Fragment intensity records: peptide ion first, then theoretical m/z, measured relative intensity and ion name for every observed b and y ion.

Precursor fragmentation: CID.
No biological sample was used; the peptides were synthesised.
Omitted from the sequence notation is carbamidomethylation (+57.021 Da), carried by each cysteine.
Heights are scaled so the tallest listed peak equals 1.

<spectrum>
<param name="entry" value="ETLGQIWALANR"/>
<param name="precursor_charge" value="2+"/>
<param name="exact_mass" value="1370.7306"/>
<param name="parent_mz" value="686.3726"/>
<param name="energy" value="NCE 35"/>
<mz>730.399 544.320 843.484 360.199 473.283 642.346 1028.564 1012.546 289.162 828.425 899.462 971.542 1083.583 529.262 1141.648 1197.626 344.182 401.203 621.851 514.785 486.275 231.098 1242.695 422.245</mz>
<rel_int>1.000 0.480 0.419 0.383 0.355 0.184 0.174 0.132 0.130 0.095 0.087 0.069 0.061 0.059 0.040 0.019 0.017 0.015 0.015 0.014 0.011 0.008 0.005 0.002</rel_int>
<ann>"y6" "y5" "y7" "y3" "y4" "b6" "y9" "b9" "y2" "b7" "b8" "y8" "b10" "b5" "y10" "b11" "b3" "b4" "y11^2+" "y9^2+" "y8^2+" "b2" "y11" "y7^2+"</ann>
</spectrum>

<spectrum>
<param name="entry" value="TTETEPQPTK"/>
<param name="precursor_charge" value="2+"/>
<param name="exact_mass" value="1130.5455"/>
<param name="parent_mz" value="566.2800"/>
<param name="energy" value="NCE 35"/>
<mz>929.457 345.213 800.415 787.347 699.367 570.325 203.103 465.232 433.193 332.145 985.447 515.756 248.160 285.666 473.272 659.288 884.400 1030.505 400.711 350.187 562.235</mz>
<rel_int>1.000 0.783 0.643 0.351 0.282 0.241 0.209 0.170 0.118 0.109 0.091 0.067 0.034 0.030 0.025 0.016 0.012 0.010 0.003 0.002 0.001</rel_int>
<ann>"y8" "y3" "y7" "b7" "y6" "y5" "b2" "y8^2+" "b4" "b3" "b9" "y9^2+" "y2" "y5^2+" "y4" "b6" "b8" "y9" "y7^2+" "y6^2+" "b5"</ann>
</spectrum>

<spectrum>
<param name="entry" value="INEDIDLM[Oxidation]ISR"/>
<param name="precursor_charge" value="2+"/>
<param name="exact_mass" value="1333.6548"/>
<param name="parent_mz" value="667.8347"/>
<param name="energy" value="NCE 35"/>
<mz>750.381 1107.535 978.492 522.270 635.354 863.466 585.288 472.204 375.235 611.293 262.151 228.134 700.315 357.177 1073.518 960.434 813.399 1160.550 1221.578 554.271 489.750 432.236</mz>
<rel_int>1.000 0.588 0.449 0.359 0.349 0.347 0.277 0.260 0.200 0.178 0.158 0.153 0.147 0.127 0.121 0.118 0.095 0.066 0.054 0.036 0.005 0.001</rel_int>
<ann>"y6" "y9" "y8" "y4" "y5" "y7" "b5" "b4" "y3" "y10^2+" "y2" "b2" "b6" "b3" "b9" "b8" "b7" "b10" "y10" "y9^2+" "y8^2+" "y7^2+"</ann>
</spectrum>

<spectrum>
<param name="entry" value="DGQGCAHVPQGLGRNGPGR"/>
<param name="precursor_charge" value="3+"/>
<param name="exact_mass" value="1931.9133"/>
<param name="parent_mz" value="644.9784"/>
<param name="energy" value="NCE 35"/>
<mz>554.802 816.910 672.866 708.384 604.336 788.400 825.331 726.262 826.464 610.777 589.203 500.258 358.136 357.194 883.486 717.339 301.114 506.276 442.246 386.215 329.193 554.235 774.360 518.166 880.940 413.736 1108.597 713.380 922.384 851.397 1050.442 909.450 1277.569 232.140 1220.548 656.359 1107.464 1011.544 1415.761</mz>
<rel_int>1.000 0.904 0.649 0.552 0.334 0.296 0.295 0.166 0.109 0.083 0.059 0.053 0.046 0.034 0.032 0.031 0.031 0.030 0.030 0.024 0.024 0.023 0.023 0.022 0.022 0.019 0.014 0.012 0.011 0.011 0.010 0.008 0.003 0.003 0.002 0.002 0.001 0.001 0.001</rel_int>
<ann>"y11^2+" "y16^2+" "y13^2+" "y14^2+" "y12^2+" "y15^2+" "b8" "b7" "y8" "b12^2+" "b6" "y5" "b4" "y7^2+" "y9" "b14^2+" "b3" "y10^2+" "y9^2+" "y4" "y3" "b11^2+" "b15^2+" "b5" "y17^2+" "y8^2+" "y11" "y7" "b9" "b17^2+" "b10" "y18^2+" "b13" "y2" "b12" "y6" "b11" "y10" "y14"</ann>
</spectrum>

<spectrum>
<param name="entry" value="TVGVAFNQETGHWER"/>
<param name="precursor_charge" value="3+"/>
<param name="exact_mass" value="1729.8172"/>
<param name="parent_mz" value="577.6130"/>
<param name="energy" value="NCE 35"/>
<mz>687.813 652.294 201.123 737.347 357.213 258.145 428.250 815.392 393.188 785.369 490.241 521.739 684.321 457.709 914.411 627.300 342.664 778.860 621.299 314.154 304.162 175.119 714.339 1042.470 946.463 817.420 1156.513 578.760 1047.510</mz>
<rel_int>1.000 0.575 0.282 0.224 0.112 0.077 0.051 0.037 0.022 0.020 0.015 0.015 0.012 0.012 0.009 0.009 0.009 0.008 0.006 0.006 0.005 0.005 0.005 0.005 0.004 0.004 0.004 0.002 0.001</rel_int>
<ann>"y11^2+" "y10^2+" "b2" "y12^2+" "b4" "b3" "b5" "y14^2+" "y6^2+" "y6" "y3" "y8^2+" "y5" "y7^2+" "y7" "y4" "y5^2+" "b14^2+" "b12^2+" "y4^2+" "y2" "y1" "b13^2+" "y8" "b9" "b8" "y9" "y9^2+" "b10"</ann>
</spectrum>

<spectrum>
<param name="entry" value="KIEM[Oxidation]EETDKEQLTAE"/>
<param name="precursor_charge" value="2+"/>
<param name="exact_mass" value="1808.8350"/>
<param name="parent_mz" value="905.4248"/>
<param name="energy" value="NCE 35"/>
<mz>831.898 796.380 745.856 992.424 818.425 776.349 1120.519 877.397 841.377 689.314 1377.620 1034.500 690.330 1249.562 647.307 1163.543 561.288 1292.585 625.284 518.264 1439.621 433.229 371.229 1490.704 933.452 1568.663 720.314 582.275 439.202 1681.747 320.145 496.716 1591.752</mz>
<rel_int>1.000 0.531 0.508 0.374 0.340 0.247 0.170 0.148 0.129 0.129 0.120 0.099 0.089 0.089 0.076 0.074 0.070 0.061 0.056 0.055 0.055 0.051 0.050 0.046 0.040 0.025 0.023 0.020 0.015 0.010 0.008 0.005 0.004</rel_int>
<ann>"b14^2+" "b13^2+" "b12^2+" "b8" "y7" "b6" "b9" "b7" "y14^2+" "b11^2+" "b11" "y9" "y6" "b10" "b5" "y10" "y5" "y11" "b10^2+" "b4" "y12" "y4" "b3" "b12" "y8" "y13" "y12^2+" "y10^2+" "b7^2+" "y14" "y3" "b8^2+" "b13"</ann>
</spectrum>

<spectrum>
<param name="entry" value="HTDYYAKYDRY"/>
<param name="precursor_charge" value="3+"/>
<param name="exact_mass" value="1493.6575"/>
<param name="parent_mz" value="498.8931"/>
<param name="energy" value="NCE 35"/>
<mz>571.269 616.273 679.307 489.738 751.305 408.206 628.783 453.209 182.081 680.267 815.405 372.687 744.367 338.182 354.141 657.299 517.204 239.114 308.640 579.249 440.203 879.400 376.156 227.108 521.735 978.468 1141.531 259.106</mz>
<rel_int>1.000 0.925 0.827 0.647 0.526 0.329 0.260 0.254 0.245 0.234 0.216 0.202 0.199 0.175 0.168 0.117 0.107 0.078 0.071 0.061 0.024 0.024 0.023 0.018 0.017 0.012 0.003 0.002</rel_int>
<ann>"y8^2+" "y4" "y10^2+" "y7^2+" "b6" "y6^2+" "y9^2+" "y3" "y1" "b5" "y6" "y5^2+" "y5" "y2" "b3" "b10^2+" "b4" "b2" "y4^2+" "b9^2+" "b7^2+" "b7" "b6^2+" "y3^2+" "b8^2+" "y7" "y8" "b4^2+"</ann>
</spectrum>

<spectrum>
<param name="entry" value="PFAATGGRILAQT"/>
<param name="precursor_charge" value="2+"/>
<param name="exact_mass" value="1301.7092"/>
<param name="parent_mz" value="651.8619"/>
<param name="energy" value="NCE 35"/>
<mz>592.333 984.562 1055.600 815.473 916.521 1058.595 758.394 758.452 871.478 987.558 528.303 316.166 492.785 387.203 488.250 245.128 319.161 545.272 545.329 248.124 436.243 432.245 701.430 602.293 603.336 1183.658 1205.664 494.283 379.701 379.730 408.240 351.219</mz>
<rel_int>1.000 0.368 0.243 0.211 0.191 0.136 0.102 0.102 0.094 0.091 0.089 0.088 0.076 0.065 0.063 0.060 0.047 0.038 0.038 0.033 0.028 0.022 0.022 0.021 0.020 0.014 0.010 0.010 0.010 0.010 0.004 0.002</rel_int>
<ann>"b12^2+" "b10" "b11" "y8" "y9" "y11" "b8" "y7" "b9" "y10" "b11^2+" "b3" "b10^2+" "b4" "b5" "b2" "y3" "b6" "y5" "y2" "b9^2+" "y4" "y6" "b7" "y12^2+" "b12" "y12" "y10^2+" "b8^2+" "y7^2+" "y8^2+" "y6^2+"</ann>
</spectrum>

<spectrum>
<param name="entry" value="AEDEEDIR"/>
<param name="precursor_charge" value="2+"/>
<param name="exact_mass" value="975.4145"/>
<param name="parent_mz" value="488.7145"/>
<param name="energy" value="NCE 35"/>
<mz>776.342 201.087 445.157 288.203 403.230 532.273 175.119 661.315 802.310 689.226 316.114 331.161 453.196 388.675 574.199 266.640</mz>
<rel_int>1.000 0.286 0.219 0.197 0.197 0.189 0.175 0.146 0.117 0.116 0.101 0.080 0.078 0.069 0.060 0.017</rel_int>
<ann>"y6" "b2" "b4" "y2" "y3" "y4" "y1" "y5" "b7" "b6" "b3" "y5^2+" "y7^2+" "y6^2+" "b5" "y4^2+"</ann>
</spectrum>

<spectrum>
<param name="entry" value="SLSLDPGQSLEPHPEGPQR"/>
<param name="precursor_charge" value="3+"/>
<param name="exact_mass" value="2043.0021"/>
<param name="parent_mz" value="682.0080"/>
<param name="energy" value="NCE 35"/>
<mz>764.879 922.450 822.392 822.897 516.266 878.934 623.812 459.233 670.341 523.754 288.155 716.352 1127.558 798.399 201.123 917.459 457.252 580.296 998.515 586.294 401.239 410.707 885.431 613.319 683.347 342.177 794.386 687.842 1046.501 229.130 820.406 400.230 935.453 1246.617 1159.585 871.423 1458.722 1361.670 1374.676 200.619</mz>
<rel_int>1.000 0.355 0.330 0.330 0.181 0.106 0.065 0.058 0.031 0.028 0.028 0.022 0.020 0.019 0.018 0.018 0.017 0.013 0.013 0.012 0.011 0.010 0.005 0.004 0.003 0.003 0.002 0.002 0.002 0.002 0.002 0.001 0.001 0.001 0.001 0.001 0.001 0.001 0.001 0.001</rel_int>
<ann>"y14^2+" "y17^2+" "y15^2+" "b16^2+" "b5" "y16^2+" "y11^2+" "y8^2+" "b7" "y9^2+" "b3" "y13^2+" "b11" "b8" "b2" "y8" "y4" "y10^2+" "b10" "y5" "b4" "y7^2+" "b9" "b6" "y6" "y6^2+" "b15^2+" "y12^2+" "y9" "y4^2+" "y7" "y3" "b18^2+" "y11" "y10" "b17^2+" "b14" "b13" "y12" "y3^2+"</ann>
</spectrum>

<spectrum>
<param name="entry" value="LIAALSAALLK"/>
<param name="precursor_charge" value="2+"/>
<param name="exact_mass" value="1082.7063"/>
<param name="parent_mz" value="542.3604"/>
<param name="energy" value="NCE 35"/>
<mz>857.545 602.387 715.471 227.175 482.334 786.508 369.250 515.355 824.524 298.213 373.281 444.318 711.440 260.197 937.608 569.366 640.403 429.276 485.818 970.630 358.239 258.181</mz>
<rel_int>1.000 0.363 0.260 0.222 0.180 0.172 0.157 0.136 0.105 0.086 0.085 0.082 0.071 0.070 0.068 0.062 0.043 0.031 0.017 0.013 0.004 0.002</rel_int>
<ann>"y9" "y6" "y7" "b2" "b5" "y8" "b4" "y5" "b9" "b3" "y3" "y4" "b8" "y2" "b10" "b6" "b7" "y9^2+" "y10^2+" "y10" "y7^2+" "y5^2+"</ann>
</spectrum>

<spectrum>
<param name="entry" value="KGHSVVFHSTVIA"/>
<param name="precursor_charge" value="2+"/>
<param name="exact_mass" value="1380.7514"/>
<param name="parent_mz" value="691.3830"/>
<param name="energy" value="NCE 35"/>
<mz>646.859 590.317 627.336 627.346 540.783 608.352 892.479 755.420 979.511 509.283 774.414 490.259 490.287 598.825 1179.627 873.483 1253.664 1059.583 446.743 530.295 1080.558 437.245 1196.642 403.255 486.779 410.215 323.183 972.551 314.177 203.139 302.207 378.214 387.711</mz>
<rel_int>1.000 0.481 0.135 0.135 0.092 0.052 0.050 0.037 0.028 0.028 0.026 0.025 0.025 0.023 0.020 0.019 0.018 0.015 0.014 0.014 0.013 0.010 0.010 0.009 0.008 0.007 0.007 0.006 0.006 0.004 0.002 0.002 0.001</rel_int>
<ann>"b12^2+" "b11^2+" "y12^2+" "y6" "b10^2+" "b6" "b8" "b7" "b9" "b5" "y7" "b9^2+" "y5" "y11^2+" "b11" "y8" "y12" "y10" "b8^2+" "y10^2+" "b10" "y8^2+" "y11" "y4" "y9^2+" "b4" "b3" "y9" "y6^2+" "y2" "y3" "b7^2+" "y7^2+"</ann>
</spectrum>